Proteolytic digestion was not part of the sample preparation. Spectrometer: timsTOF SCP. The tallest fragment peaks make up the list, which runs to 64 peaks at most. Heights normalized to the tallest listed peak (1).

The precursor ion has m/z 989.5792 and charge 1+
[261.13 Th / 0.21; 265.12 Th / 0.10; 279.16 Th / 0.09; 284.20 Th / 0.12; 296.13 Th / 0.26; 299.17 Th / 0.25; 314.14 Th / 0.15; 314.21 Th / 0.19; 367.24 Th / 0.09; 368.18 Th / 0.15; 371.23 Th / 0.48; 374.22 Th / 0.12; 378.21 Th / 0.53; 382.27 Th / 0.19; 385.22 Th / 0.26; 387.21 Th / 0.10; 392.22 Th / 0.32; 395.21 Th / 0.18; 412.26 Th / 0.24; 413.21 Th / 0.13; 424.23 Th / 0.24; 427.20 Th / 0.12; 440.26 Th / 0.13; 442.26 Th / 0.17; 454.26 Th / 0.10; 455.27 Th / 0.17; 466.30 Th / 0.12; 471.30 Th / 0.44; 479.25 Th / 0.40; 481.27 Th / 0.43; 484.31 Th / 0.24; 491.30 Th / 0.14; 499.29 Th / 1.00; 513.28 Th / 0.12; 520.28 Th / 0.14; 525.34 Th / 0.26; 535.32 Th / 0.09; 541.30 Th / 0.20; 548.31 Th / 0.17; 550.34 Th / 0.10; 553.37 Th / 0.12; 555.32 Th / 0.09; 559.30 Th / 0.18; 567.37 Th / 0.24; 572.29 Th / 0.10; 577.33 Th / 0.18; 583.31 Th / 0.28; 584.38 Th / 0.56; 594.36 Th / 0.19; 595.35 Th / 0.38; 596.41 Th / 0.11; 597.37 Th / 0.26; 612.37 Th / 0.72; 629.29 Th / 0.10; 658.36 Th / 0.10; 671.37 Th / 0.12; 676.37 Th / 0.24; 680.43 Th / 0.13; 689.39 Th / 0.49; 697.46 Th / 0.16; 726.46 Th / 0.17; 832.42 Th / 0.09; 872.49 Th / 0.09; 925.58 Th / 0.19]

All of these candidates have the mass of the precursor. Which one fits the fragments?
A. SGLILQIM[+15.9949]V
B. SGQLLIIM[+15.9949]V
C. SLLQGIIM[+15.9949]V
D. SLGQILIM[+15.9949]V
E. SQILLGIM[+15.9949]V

C, SLLQGIIM[+15.9949]V.

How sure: confident, 99%
Fragment ions: 265.12 y2 | 378.21 y3 | 491.30 y4 | 548.31 y5 | 676.37 y6 | 314.21 b3 | 442.26 b4 | 499.29 b5 | 612.37 b6 | 872.49 b8 | 484.31 y5-CH4SO | 481.27 b5-H2O | 594.36 b6-H2O | 595.35 b6-NH3 | 471.30 a5 | 584.38 a6 | 925.58 parent-CH4SO | 284.20 int GII | 299.17 int LQG | 412.26 int LLQG